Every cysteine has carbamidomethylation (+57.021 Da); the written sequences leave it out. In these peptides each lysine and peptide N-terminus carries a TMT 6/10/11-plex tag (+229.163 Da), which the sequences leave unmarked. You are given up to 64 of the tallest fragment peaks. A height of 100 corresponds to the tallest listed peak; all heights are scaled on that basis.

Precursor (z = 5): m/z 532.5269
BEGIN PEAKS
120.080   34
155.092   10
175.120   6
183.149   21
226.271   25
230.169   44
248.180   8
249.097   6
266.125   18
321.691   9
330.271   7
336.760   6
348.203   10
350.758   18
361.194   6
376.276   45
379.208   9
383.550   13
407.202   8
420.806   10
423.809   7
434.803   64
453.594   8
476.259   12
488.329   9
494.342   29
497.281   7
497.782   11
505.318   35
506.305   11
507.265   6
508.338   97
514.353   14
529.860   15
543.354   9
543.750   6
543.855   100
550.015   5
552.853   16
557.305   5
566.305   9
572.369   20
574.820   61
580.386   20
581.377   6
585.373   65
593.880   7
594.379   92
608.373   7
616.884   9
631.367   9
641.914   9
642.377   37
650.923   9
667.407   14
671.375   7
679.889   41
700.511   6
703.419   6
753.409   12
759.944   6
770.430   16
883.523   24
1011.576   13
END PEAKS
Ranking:
1. KLPAFATIPIHQLQHEK - confident
Modifications: only the fixed ones
Error: -0.3 ppm
Intensity explained: 74%
Bond coverage: 14 of 16
Protein's organism: Homo sapiens
Neutral mass: 2657.598 Da
Residues the ladder does not order: K1-L2, P3-A4
Identified fragments:
- 543.855: b6++
- 508.338: b5++
- 594.379: b7++
- 585.373: b7-H2O++
- 434.803: b4++
- 574.820: y7++
- 376.276: y1+
- 230.169: whole tag
- 679.889: y9++
- 642.377: y3+
- 505.318: y2+
- 120.080: imm F
- 883.523: y5+
- 266.125: internal HQ
- 350.758: b2++
- 770.430: y4+
- 1011.576: y6+
- 383.550: y7+++
- 753.409: y4-NH3+
- 476.259: internal PIHQ
- 497.782: y6-NH3++
- 348.203: internal PIH
- 631.367: y8++
- 379.208: internal IHQ
- 650.923: b8++
- 321.691: y3++
- 566.305: y7-NH3++
- 641.914: b8-H2O++
- 453.594: y9+++
- 671.375: y9-NH3++
- 497.281: y6-H2O++
- 507.265: internal HQLQ
- 700.511: b2+
- 550.015: b11+++

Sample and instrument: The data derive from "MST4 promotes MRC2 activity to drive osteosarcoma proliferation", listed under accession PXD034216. Organism of origin: Homo sapiens. Sample conditions: strain: SaOS-2; material: osteosarcoma cells; tmt mix: MST4 overexpression and empty vector control, three replicates each. The sample was digested using trypsin. These are HCD spectra acquired on Orbitrap Fusion.